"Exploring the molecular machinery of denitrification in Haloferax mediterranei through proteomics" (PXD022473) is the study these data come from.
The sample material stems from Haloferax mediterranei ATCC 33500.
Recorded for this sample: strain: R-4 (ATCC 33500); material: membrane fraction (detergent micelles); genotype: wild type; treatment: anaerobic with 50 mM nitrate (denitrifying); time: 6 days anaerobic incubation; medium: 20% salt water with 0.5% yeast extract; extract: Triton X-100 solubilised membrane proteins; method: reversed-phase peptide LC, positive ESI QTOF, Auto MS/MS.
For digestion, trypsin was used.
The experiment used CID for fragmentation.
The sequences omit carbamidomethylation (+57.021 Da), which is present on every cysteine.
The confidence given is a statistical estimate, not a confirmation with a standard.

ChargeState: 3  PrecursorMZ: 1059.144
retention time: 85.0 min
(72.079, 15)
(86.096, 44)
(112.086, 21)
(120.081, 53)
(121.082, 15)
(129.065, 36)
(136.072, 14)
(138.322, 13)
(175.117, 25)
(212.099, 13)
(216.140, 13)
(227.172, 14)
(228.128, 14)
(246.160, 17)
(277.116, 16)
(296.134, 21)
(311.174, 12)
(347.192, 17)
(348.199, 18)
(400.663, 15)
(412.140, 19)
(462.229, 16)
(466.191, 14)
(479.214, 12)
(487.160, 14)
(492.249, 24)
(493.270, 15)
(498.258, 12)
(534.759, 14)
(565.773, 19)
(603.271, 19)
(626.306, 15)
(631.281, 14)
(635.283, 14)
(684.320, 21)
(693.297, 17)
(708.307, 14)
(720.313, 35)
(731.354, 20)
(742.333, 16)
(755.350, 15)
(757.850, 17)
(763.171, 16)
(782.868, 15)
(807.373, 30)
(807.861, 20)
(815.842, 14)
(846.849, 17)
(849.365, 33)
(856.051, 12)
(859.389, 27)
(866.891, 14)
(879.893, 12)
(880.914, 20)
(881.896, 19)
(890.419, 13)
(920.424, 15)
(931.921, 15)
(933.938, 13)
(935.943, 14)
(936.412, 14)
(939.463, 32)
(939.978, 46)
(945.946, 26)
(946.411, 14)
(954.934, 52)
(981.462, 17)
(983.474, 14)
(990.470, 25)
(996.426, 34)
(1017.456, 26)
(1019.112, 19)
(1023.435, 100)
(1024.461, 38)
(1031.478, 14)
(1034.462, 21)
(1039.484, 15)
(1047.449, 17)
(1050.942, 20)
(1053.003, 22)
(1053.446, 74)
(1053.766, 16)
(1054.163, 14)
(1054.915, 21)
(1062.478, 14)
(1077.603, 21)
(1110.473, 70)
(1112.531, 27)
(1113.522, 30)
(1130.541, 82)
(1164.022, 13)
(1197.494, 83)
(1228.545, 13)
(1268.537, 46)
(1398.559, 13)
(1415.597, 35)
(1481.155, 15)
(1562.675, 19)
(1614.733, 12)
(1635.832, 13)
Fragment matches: imm. V 72.079, imm. L/I 86.096, imm. R-NH3 112.086, imm. F 120.081, internal GA 129.065, y1 175.117, y2 246.160, internal EF 277.116, b3 296.134, b11++ 565.773, y13++ 708.307, y6 720.313, b16++ 807.373, y7 849.365, b8 859.389, b17++ 880.914, y16++ 881.896, y8 996.426, b10 1017.456, y19++ 1023.435, b20-H2O++ 1024.461, y9 1053.446, y10 1110.473, b11-H2O 1112.531, b11 1130.541, b23++ 1164.022, y11 1197.494, b24++ 1228.545, y12 1268.537, y13-NH3 1398.559, y13 1415.597, y14 1562.675
Call: GHTVTAYEGTLPEGAEFFASGGFEDEETAR
Chance of being right: 99%
Molecular formula: C139H199N35O51
Explained intensity: 49%
Bond coverage: 16 of 29
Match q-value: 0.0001
Organism: Haloferax mediterranei